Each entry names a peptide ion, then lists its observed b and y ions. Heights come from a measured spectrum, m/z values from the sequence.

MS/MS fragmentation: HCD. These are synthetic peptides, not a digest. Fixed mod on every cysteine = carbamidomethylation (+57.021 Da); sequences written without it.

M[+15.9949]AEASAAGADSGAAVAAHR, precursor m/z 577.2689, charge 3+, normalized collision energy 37
  175.119 [34] "y1"
  192.111 [1] "y3++"
  219.080 [62] "b2"
  227.630 [5] "y4++"
  277.164 [5] "y5++"
  312.178 [21] "y2"
  312.682 [6] "y6++"
  348.122 [43] "b3"
  348.201 [4] "y7++"
  376.712 [4] "y8++"
  383.215 [34] "y3"
  419.159 [12] "b4"
  420.228 [6] "y9++"
  454.252 [100] "y4"
  477.741 [4] "y10++"
  506.192 [4] "b5"
  541.771 [7] "y12++"
  553.320 [71] "y5"
  577.229 [11] "b6"
  612.808 [4] "y14++"
  624.358 [88] "y6"
  648.266 [10] "b7"
  656.324 [3] "y15++"
  691.842 [2] "y16++"
  695.395 [33] "y7"
  705.287 [15] "b8"
  752.416 [64] "y8"
  756.363 [1] "y17++"
  776.324 [3] "b9"
  839.448 [57] "y9"
  891.351 [3] "b10"
  954.475 [44] "y10"
  1025.512 [12] "y11"
  1035.405 [2] "b12"
  1082.534 [34] "y12"
  1153.571 [10] "y13"
  1224.608 [3] "y14"
  1311.640 [1] "y15"

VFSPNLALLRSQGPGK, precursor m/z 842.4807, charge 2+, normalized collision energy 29
  147.113 [2] "y1"
  204.134 [1] "y2"
  247.144 [8] "b2"
  301.187 [6] "y3"
  334.176 [4] "b3"
  358.208 [7] "y4"
  486.267 [1] "y5"
  545.272 [1] "b5"
  570.348 [1] "y11++"
  573.299 [3] "y6"
  627.370 [2] "y12++"
  658.356 [3] "b6"
  675.896 [41] "y13++"
  692.391 [1] "b13++"
  719.412 [25] "y14++"
  729.393 [8] "b7"
  729.400 [8] "y7"
  792.946 [5] "y15++"
  842.477 [100] "b8"
  842.484 [100] "y8"
  955.561 [10] "b9"
  955.568 [10] "y9"
  1026.605 [16] "y10"
  1111.662 [2] "b10"
  1139.690 [4] "y11"
  1253.732 [3] "y12"
  1326.753 [3] "b12"
  1350.785 [8] "y13"
  1383.774 [2] "b13"
  1437.817 [5] "y14"
  1537.849 [1] "b15"

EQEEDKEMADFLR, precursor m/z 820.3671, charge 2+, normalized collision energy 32
  175.119 [39] "y1"
  258.108 [35] "b2"
  288.203 [9] "y2"
  387.151 [10] "b3"
  435.271 [88] "y3"
  505.260 [15] "y8++"
  516.194 [4] "b4"
  550.298 [27] "y4"
  562.774 [9] "y9++"
  621.336 [44] "y5"
  627.295 [9] "y10++"
  691.816 [23] "y11++"
  752.376 [87] "y6"
  755.846 [11] "y12++"
  759.316 [3] "b6"
  881.419 [100] "y7"
  888.358 [10] "b7"
  1009.514 [60] "y8"
  1124.541 [57] "y9"
  1205.463 [7] "b10"
  1253.583 [39] "y10"
  1352.531 [1] "b11"
  1382.626 [41] "y11"

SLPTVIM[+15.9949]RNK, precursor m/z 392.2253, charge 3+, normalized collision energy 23
  147.113 [2] "y1"
  201.123 [10] "b2"
  298.176 [2] "b3"
  339.192 [1] "y5++"
  388.726 [3] "y6++"
  417.257 [1] "y3"
  439.250 [6] "y7++"
  487.776 [100] "y8++"
  544.318 [1] "y9++"
  564.292 [2] "y4"
  677.376 [4] "y5"
  776.445 [4] "y6"
  877.492 [2] "y7"

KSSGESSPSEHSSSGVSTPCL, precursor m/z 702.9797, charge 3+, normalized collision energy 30
  132.102 [7] "y1"
  216.134 [3] "b2"
  292.133 [29] "y2"
  389.185 [100] "y3"
  490.233 [4] "y4"
  557.244 [3] "b11++"
  600.760 [7] "b12++"
  644.276 [3] "b13++"
  663.294 [4] "b7"
  687.792 [4] "b14++"
  716.303 [30] "b15++"
  765.837 [44] "b16++"
  766.338 [25] "y15++"
  809.353 [19] "b17++"
  809.854 [10] "y16++"
  859.877 [28] "b18++"
  976.422 [3] "b10"
  988.419 [3] "b20++"

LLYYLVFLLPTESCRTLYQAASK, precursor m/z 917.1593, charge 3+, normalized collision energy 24
  147.113 [6] "y1"
  227.175 [71] "b2"
  390.239 [24] "b3"
  553.302 [24] "b4"
  666.386 [26] "b5"
  765.455 [21] "b6"
  806.393 [100] "y14++"
  862.935 [62] "y15++"
  919.477 [38] "y16++"
  993.012 [71] "y17++"
  1025.607 [23] "b8"
  1042.546 [86] "y18++"
  1099.088 [30] "y19++"
  1180.620 [18] "y20++"
  1262.151 [42] "y21++"

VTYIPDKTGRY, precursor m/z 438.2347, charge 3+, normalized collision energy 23
  182.081 [1] "y1"
  201.123 [17] "b2"
  312.677 [1] "y5++"
  364.187 [1] "b3"
  370.190 [1] "y6++"
  395.204 [1] "y3"
  418.717 [52] "y7++"
  475.259 [13] "y8++"
  477.271 [1] "b4"
  496.251 [3] "y4"
  556.790 [71] "y9++"
  607.314 [100] "y10++"
  624.346 [2] "y5"
  739.373 [1] "y6"
  836.426 [27] "y7"
  949.510 [1] "y8"

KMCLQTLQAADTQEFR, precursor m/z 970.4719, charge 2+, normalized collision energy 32
  175.119 [39] "y1"
  322.187 [43] "y2"
  680.336 [88] "y5"
  681.331 [39] "b12++"
  762.364 [19] "b6"
  866.400 [45] "y7"
  937.437 [83] "y8"
  1003.506 [21] "b8"
  1065.496 [87] "y9"
  1178.580 [57] "y10"
  1260.608 [15] "b11"
  1279.628 [100] "y11"
  1407.686 [52] "y12"
  1520.770 [26] "y13"
  1680.801 [17] "y14"